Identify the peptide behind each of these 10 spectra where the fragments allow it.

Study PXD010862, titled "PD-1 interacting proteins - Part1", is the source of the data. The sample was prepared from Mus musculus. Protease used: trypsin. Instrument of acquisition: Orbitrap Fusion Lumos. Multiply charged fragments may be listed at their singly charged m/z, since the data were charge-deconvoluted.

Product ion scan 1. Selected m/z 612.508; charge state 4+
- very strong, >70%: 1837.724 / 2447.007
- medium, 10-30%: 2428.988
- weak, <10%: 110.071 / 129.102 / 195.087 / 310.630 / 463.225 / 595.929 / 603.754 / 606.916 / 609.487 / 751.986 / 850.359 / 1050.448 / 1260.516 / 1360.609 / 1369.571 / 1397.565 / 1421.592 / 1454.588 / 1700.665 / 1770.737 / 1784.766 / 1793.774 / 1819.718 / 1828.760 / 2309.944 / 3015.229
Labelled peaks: 1050.448 -> y10 | 2309.944 -> y23 | 195.087 -> b2 +HG | 310.630 -> b7^2 | 1260.516 -> b13 | 1397.565 -> b14 +H | 1454.588 -> b15 +G | 1369.571 -> a14 | 2447.007 -> precursor | 110.071 -> Imm-H
Top hit: HGSGSGHSSSH(+57.02)GQHGSGSSYSYSR
Est. probability: 20%
Other possibilities: HGSGSGH(+57.02)SSSHGQHGSGSSYSYSR 10%; HGSGSGHSSSHGQH(+57.02)GSGSSYSYSR 5%; something else 65%
The doubt is over which residue is modified.

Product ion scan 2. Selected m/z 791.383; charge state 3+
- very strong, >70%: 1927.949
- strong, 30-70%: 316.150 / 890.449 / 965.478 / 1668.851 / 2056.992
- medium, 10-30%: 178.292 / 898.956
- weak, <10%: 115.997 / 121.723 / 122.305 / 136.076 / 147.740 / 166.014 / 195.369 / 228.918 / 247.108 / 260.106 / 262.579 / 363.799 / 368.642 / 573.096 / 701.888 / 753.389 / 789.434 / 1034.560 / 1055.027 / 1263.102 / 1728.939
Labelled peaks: 1034.560 -> y8 | 1668.851 -> y13 | 898.956 -> y14^2 +Q | 1927.949 -> y15 +M | 2056.992 -> y16 +E | 316.150 -> b3 +SDL | 890.449 -> y14-17^2 | 260.106 -> internal MQ | 136.076 -> Imm-Y
Top hit: SDLEMQYETLQEELM(+15.99)ALK(+57.02)K
Est. probability: 15%
Other possibilities: SDLEMQYETLQE(+57.02)ELM(+15.99)ALKK 10%; SDLEMQYETLQEE(+57.02)LM(+15.99)ALKK 10%; something else 65%
The doubt is over which residue is modified.

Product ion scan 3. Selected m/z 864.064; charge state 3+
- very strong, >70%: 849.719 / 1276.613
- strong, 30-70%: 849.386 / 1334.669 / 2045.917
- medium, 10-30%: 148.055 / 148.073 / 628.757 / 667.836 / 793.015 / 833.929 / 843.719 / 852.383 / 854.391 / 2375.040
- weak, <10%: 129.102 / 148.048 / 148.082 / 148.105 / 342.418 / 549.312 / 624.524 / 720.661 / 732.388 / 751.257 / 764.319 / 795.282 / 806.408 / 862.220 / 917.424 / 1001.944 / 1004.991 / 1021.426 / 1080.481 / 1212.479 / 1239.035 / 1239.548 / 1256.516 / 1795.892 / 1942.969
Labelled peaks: 549.312 -> y4 | 806.408 -> y6 +QE | 1334.669 -> y12 | 667.836 -> y12^2 | 833.929 -> y15^2 +GFK | 1795.892 -> y16 +E | 2045.917 -> y18 +PD(+37.95) | 1080.481 -> y19^2 +N | 1239.035 -> y22^2 +TSE | 795.282 -> b7 | 1256.516 -> b11 | 628.757 -> b11^2 | 764.319 -> b14^2 +PSS | 1021.426 -> b19^2 | 1239.548 -> y22^2 isotope
Top hit: ITSENPDEGFKPSSGTVQELNFR, carrying a calcium ion in place of two protons (+37.947 Da) at an undetermined site
Est. probability: 40%
Other possibilities: something else 60%

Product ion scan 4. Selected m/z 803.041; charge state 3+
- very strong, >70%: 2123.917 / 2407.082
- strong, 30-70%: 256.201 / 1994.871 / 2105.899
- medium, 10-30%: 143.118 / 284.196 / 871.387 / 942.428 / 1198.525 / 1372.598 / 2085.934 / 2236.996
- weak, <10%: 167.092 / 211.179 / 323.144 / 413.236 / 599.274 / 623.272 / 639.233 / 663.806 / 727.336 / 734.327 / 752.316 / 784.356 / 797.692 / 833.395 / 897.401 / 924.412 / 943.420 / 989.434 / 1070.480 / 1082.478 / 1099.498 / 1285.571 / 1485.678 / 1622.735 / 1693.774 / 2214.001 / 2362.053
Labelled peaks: 599.274 -> y5 | 727.336 -> y6 +Q | 784.356 -> y7 +G | 871.387 -> y8 +S | 942.428 -> y9 +A | 1070.480 -> y10 +Q | 1198.525 -> y11 +Q | 1285.571 -> y12 +S | 1372.598 -> y13 +S | 1485.678 -> y14 +L | 1622.735 -> y15 +H | 1693.774 -> y16 +A | 1994.871 -> y19 +GED | 2123.917 -> y20 +E | 2236.996 -> y21 +L | 284.196 -> b2 +(+57.02)-LL | 413.236 -> b3 +E | 924.412 -> y9-18 | 989.434 -> y19-17^2 | 2105.899 -> y20-18 | 143.118 -> a1 | 256.201 -> a2
Top hit: (+57.02)-LLEGEDAHLSSQQASGQSYSSR
Est. probability: 90%

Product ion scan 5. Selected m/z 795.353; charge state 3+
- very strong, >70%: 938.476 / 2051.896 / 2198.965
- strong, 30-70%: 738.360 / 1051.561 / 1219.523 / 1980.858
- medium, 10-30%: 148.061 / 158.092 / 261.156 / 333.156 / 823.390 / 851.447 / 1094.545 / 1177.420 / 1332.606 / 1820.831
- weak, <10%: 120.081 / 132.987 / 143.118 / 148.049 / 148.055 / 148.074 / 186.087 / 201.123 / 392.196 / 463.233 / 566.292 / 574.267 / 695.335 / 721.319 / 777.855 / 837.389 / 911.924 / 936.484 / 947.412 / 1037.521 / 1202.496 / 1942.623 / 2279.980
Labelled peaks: 566.292 -> y4 | 695.335 -> y5 +E | 823.390 -> y6 +Q | 936.484 -> y7 +I | 1037.521 -> y8 +T | 1094.545 -> y9 +G | 837.389 -> y14^2 | 1820.831 -> y15 +F | 1980.858 -> y16 +C(+57.02) | 2051.896 -> y17 +A | 2198.965 -> y18 +F | 186.087 -> b2 +NA | 333.156 -> b3 +F | 1177.420 -> b10 | 158.092 -> a2 | 120.081 -> Imm-F
Top hit: NAFAC(+57.02)FDEEAIGTIQEDYLR + a sodium ion in place of a proton (+21.982 Da) (site open)
Est. probability: 90%

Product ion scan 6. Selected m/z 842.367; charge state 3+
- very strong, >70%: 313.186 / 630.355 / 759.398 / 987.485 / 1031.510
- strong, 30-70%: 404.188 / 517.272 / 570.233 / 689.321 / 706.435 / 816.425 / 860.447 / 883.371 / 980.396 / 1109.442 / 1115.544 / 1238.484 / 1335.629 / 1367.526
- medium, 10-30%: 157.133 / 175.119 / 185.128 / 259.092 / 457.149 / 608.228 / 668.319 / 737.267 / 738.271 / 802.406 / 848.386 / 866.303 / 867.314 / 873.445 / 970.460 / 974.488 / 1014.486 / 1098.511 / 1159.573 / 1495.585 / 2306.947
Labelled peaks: 175.119 -> y1 +R | 404.188 -> y3 +ND | 517.272 -> y4 +I | 630.355 -> y5 +L | 759.398 -> y6 +E | 860.447 -> y7 +T | 974.488 -> y8 +N | 1031.510 -> y9 +G | 1159.573 -> y10 +Q | 185.128 -> b2 +IA | 313.186 -> b3 +Q | 608.228 -> b5 +LE(+52.91) | 737.267 -> b6 +E | 866.303 -> b7 +E | 1014.486 -> y9-17 | 157.133 -> a2 | 259.092 -> internal EE
Top hit: IAQLEEELEEEQGNTELINDR with an iron(III) ion in place of three protons (+52.911 Da); the site is not settled
Est. probability: 90%

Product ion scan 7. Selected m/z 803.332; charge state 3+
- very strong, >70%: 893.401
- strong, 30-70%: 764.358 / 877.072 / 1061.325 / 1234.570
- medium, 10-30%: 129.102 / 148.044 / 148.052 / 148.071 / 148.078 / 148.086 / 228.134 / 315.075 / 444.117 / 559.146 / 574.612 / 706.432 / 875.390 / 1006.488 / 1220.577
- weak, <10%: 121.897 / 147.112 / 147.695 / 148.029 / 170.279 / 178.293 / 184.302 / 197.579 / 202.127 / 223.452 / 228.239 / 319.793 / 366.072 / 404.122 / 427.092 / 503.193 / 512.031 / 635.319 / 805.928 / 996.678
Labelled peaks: 147.112 -> y1 +K | 635.319 -> y5 | 764.358 -> y6 +E | 893.401 -> y7 +E | 1006.488 -> y8 +L | 1234.570 -> y10 +NN | 315.075 -> b3 +C(+57.02)GN(-17.03) | 444.117 -> b4 +E | 559.146 -> b5 +D | 1061.325 -> b9 | 129.102 -> y1-18 | 875.390 -> y7-18 | 427.092 -> b4-17 | 228.134 -> internal LN | 404.122 -> internal C(+57.02)EN | 503.193 -> internal C(+57.02)ENV
Top hit: C(+57.02)GN(-17.03)EDC(+57.02)ENVLNNLEEC(+57.02)SQIK
Est. probability: 70%
Other possibilities: something else 30%

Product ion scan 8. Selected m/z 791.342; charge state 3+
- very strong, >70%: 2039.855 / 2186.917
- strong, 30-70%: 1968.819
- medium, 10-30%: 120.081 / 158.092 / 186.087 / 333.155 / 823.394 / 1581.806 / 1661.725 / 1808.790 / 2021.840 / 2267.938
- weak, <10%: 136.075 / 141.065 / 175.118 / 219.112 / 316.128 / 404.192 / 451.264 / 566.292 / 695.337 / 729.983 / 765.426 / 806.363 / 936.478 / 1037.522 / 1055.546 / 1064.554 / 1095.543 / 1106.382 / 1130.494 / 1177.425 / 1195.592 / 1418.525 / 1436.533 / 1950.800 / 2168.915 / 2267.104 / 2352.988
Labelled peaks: 175.118 -> y1 +R | 451.264 -> y3 +YL | 566.292 -> y4 +D | 695.337 -> y5 +E | 823.394 -> y6 +Q | 936.478 -> y7 +I | 1037.522 -> y8 +T | 1195.592 -> y10 +TG | 1661.725 -> y14 | 1808.790 -> y15 +F | 1968.819 -> y16 +C(+57.02) | 2039.855 -> y17 +A | 2186.917 -> y18 +F | 186.087 -> b2 +NA | 333.155 -> b3 +F | 404.192 -> b4 +A | 1106.382 -> b9 | 1177.425 -> b10 +A | 1436.533 -> b13 +TGT | 806.363 -> y6-17 | 1950.800 -> y16-18 | 2021.840 -> y17-18 | 2168.915 -> y18-18 | 316.128 -> b3-17 | 1418.525 -> b13-18 | 158.092 -> a2 | 219.112 -> internal AF | 120.081 -> Imm-F | 136.075 -> Imm-Y
Top hit: NAFAC(+57.02)FDEEATGTIQEDYLR with a sodium ion in place of a proton (+21.982 Da) (unlocalised)
Est. probability: 90%

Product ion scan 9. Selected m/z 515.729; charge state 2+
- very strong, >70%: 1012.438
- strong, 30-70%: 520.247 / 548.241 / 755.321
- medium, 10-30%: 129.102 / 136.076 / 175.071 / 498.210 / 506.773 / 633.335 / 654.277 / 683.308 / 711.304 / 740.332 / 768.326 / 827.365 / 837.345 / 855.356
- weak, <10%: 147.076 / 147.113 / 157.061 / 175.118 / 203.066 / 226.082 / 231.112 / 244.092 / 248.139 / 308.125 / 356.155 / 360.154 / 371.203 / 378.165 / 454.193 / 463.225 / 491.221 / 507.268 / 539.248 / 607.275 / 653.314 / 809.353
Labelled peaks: 147.113 -> y1 +K | 539.248 -> y5 | 654.277 -> y6 +S(+27.99) | 755.321 -> y7 +T | 378.165 -> y7^2 | 129.102 -> y1-18 | 360.154 -> b3-17 | 248.139 -> a2
Top hit: QFTS(+27.99)SSSMK
Est. probability: 35%
Other possibilities: something else 65%

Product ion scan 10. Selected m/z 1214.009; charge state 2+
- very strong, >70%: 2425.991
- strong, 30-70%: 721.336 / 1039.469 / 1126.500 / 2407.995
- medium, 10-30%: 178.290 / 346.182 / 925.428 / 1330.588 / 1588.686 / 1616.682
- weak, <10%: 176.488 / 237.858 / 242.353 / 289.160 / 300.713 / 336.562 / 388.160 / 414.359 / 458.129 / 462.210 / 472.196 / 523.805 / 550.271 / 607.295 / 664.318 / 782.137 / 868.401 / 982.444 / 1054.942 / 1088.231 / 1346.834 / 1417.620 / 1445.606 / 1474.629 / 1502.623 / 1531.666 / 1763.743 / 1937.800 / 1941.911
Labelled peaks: 289.160 -> y3 +GGR | 346.182 -> y4 +G | 550.271 -> y6 +GF | 607.295 -> y7 +G | 664.318 -> y8 +G | 721.336 -> y9 +G | 868.401 -> y10 +F | 925.428 -> y11 +G | 982.444 -> y12 +G | 1039.469 -> y13 +G | 1126.500 -> y14 +S | 1330.588 -> y16 +GF | 1417.620 -> y17 +S | 1474.629 -> y18 +G | 1531.666 -> y19 +G | 1588.686 -> y20 +G | 1937.800 -> y23 +S(+27.99)SF | 1054.942 -> y26^2 +GGG | 472.196 -> b7-18
Top hit: GGGFGGGS(+27.99)SFGGGSGFSGGGFGGGGFGGGR
Est. probability: 35%
Other possibilities: GGGFGGGSS(+27.99)FGGGSGFSGGGFGGGGFGGGR 30%; something else 35%
The doubt is over which residue is modified.